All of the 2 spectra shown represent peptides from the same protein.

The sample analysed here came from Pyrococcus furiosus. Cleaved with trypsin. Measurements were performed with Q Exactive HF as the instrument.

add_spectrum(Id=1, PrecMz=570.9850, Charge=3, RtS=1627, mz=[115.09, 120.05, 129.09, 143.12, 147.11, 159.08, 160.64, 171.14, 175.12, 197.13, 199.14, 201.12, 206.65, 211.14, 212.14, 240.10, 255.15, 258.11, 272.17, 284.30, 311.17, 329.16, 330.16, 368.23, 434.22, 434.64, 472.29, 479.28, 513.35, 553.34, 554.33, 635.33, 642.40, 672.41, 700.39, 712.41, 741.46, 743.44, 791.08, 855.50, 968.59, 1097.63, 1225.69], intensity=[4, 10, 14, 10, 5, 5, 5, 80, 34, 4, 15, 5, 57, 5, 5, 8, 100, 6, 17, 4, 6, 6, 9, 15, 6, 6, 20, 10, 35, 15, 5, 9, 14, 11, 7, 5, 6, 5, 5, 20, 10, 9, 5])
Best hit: VVGTEQELNVEPIKR [0.99]
Assigned peaks:
y1	175.12
b2	199.14
y4	513.35
y5	642.40
y6	741.46
y7	855.50
y8	968.59
y9	1097.63
y10	1225.69

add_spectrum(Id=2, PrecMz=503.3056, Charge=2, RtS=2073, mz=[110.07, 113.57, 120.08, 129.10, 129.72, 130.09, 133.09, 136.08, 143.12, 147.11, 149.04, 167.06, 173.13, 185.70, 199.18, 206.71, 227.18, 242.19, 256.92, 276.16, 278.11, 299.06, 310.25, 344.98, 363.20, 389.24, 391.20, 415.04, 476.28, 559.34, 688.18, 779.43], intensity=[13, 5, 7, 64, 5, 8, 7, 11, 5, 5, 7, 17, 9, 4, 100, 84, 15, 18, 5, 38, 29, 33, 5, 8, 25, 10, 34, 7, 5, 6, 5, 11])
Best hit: LIGYGIIKE [0.95]
Assigned peaks:
imm. Y	136.08
a2	199.18
b2	227.18
y2	276.16
int. GYG	278.11
y3	389.24
int. IGYG	391.20
y5	559.34
y7	779.43

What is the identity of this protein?
Translation initiation factor 2 subunit gamma (eif2g, Q8U082).

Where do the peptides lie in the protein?
VVGTEQELNVEPIKR (336-350), LIGYGIIKE (403-411).

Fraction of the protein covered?
24 out of 411 residues (6%).